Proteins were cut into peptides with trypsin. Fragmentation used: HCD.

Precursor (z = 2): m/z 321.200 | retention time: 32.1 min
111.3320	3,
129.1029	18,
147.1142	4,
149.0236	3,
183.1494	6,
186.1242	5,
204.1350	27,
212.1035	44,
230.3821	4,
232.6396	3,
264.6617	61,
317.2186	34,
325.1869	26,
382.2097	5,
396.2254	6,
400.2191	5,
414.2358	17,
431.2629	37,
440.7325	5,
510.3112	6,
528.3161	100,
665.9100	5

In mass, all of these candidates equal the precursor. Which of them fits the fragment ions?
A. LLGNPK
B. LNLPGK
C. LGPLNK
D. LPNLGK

It is D, LPNLGK.

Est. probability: 90%
Peak labels: 528.32 y(5), 264.66 y(5)^2+, 212.10 int PN, 431.26 y(4), 317.22 y(3), 204.14 y(2), 325.19 b(3), 129.10 y(1)-H2O, 414.24 y(4)-NH3, 183.15 a(2), 382.21 int PNLG, 186.12 y(2)-H2O, 147.11 y(1)